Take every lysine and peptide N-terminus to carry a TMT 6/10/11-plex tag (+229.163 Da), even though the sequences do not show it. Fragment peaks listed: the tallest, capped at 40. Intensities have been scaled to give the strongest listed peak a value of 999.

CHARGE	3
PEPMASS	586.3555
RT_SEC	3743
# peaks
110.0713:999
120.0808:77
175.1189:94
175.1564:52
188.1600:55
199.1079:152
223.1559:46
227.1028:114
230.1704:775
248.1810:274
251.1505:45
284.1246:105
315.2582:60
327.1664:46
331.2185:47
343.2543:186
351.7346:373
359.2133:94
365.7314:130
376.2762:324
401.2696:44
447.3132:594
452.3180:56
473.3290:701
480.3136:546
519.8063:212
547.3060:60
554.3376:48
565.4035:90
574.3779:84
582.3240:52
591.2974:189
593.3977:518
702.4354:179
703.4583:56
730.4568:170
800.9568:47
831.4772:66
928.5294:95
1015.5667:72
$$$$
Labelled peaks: 376.2762 y1 +K, 473.3290 y2 +P, 574.3779 y3 +T, 702.4354 y5 +GA, 831.4772 y6 +E, 928.5294 y7 +P, 343.2543 b1 +I, 480.3136 b2 +H, 593.3977 b3 +L, 730.4568 b4 +H, 365.7314 b4(2+), 315.2582 a1, 452.3180 a2, 565.4035 a3, 199.1079 int TP, 223.1559 int HL-CO, 227.1028 int PE, 251.1505 int HL, 284.1246 int PEG, 327.1664 int GATP, 110.0713 H immonium, 230.1704 whole tag
ID: IHLHVPEGATPK
Probability correct: 99%
Mass error: +2.6 ppm; Matched intensity: 69%; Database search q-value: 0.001; Protein match: Lon protease homolog, mitochondrial (LONP1, P36776); Position in protein: 840-851; Species: Homo sapiens; Precursor neutral mass: 1756.045 Da; Termini: one end was not made by the enzyme

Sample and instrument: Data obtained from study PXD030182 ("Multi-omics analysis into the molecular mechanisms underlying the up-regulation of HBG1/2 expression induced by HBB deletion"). This one is from Homo sapiens. Sample conditions: strain: HUDEP2; material: cells; mixed conditions: wild type and HBB knockout. Proteolysis: trypsin. Fragmentation was carried out by HCD, with LTQ Orbitrap as the instrument.